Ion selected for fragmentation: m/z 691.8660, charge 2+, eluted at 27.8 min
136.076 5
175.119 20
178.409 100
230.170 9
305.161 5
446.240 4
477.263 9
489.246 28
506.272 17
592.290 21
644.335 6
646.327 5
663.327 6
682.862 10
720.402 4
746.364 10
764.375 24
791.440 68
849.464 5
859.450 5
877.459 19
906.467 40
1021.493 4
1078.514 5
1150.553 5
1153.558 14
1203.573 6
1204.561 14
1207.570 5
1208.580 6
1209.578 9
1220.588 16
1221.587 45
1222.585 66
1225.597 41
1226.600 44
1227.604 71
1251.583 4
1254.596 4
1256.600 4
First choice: (tmtpro)-GDDATLPSFR
P(correct): 0.99
Mods: a TMTpro tag on the N-terminus
Formula: C54[13C]7H96N14[15N]2O20
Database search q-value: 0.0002
Protein match: Rho GTPase-activating protein 18 (ARHGAP18, Q8N392)
Residues: 256-265
Species: Homo sapiens
Neutral mass: 1381.717 Da
Ions assigned: y1 175.119 | y4 506.272 | y6 720.402 | y7 791.440 | y8 906.467 | y9 1021.493 | b2 477.263 | b3 592.290 | b4 663.327 | b5 764.375 | b6 877.459 | y2-17 305.161 | y4-17 489.246 | b5-18 746.364 | b6-18 859.450 | a6 849.464 | p-18^2+ 682.862

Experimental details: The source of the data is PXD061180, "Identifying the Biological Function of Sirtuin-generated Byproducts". This one is from Homo sapiens. enzyme=trypsin. Acquisition details: instrument Orbitrap Fusion Lumos, fragmentation HCD.